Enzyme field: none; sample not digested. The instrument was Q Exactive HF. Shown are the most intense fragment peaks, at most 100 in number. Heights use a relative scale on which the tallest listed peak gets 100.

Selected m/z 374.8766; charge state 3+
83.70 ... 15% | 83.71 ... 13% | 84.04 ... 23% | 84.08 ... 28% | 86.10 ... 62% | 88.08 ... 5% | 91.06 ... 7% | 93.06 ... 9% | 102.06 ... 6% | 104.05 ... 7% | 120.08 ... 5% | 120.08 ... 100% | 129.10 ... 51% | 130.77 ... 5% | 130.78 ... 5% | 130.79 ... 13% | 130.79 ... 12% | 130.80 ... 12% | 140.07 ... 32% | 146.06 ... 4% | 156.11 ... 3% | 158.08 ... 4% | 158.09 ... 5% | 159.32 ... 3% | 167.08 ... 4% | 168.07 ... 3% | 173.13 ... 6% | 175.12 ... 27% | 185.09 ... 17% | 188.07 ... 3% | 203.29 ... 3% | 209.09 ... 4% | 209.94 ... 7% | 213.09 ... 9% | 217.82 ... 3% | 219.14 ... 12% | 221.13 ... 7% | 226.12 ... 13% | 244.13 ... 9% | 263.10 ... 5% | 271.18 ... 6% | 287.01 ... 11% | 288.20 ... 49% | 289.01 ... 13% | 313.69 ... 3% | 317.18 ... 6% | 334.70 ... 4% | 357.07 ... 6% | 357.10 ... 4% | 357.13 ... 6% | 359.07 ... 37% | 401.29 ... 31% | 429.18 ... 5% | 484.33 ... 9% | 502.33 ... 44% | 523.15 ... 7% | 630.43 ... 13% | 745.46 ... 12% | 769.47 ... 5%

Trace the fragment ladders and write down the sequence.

A neutral mass of 1121.608 Da follows from the precursor at m/z 374.8766 with charge 3+.

y-ion ladder, read starting at the C-terminus, from H2O plus a proton (19.018):
y1 175.12: +156.10 = R
y2 288.20: +113.08 = L/I
y3 401.29: +113.09 = L/I
y4 502.33: +101.04 = T
y5 630.43: +128.10 = K
y6 745.46: +115.03 = D
Last y -> MH+ (whole peptide): 377.16 = a gap of unknown composition

Reading, N- to C-terminus: (377.16 Da)DKTLLR (unresolved stretches are given as masses). Read L as L or I.

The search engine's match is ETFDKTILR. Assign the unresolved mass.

377.16 = ETF (calculated 377.159)
The peptide's calculated mass is 1121.608 Da.

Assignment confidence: near certain
Matched peaks:
84.04 → E-H2O immonium
84.08 → K-NH3 immonium
86.10 → L/I immonium
102.06 → a1
120.08 → F immonium
158.09 → y1-NH3
175.12 → y1
213.09 → b2-H2O
244.13 → int. DK
263.10 → int. FD
271.18 → y2-NH3
288.20 → y2
401.29 → y3
484.33 → y4-H2O
502.33 → y4
630.43 → y5
745.46 → y6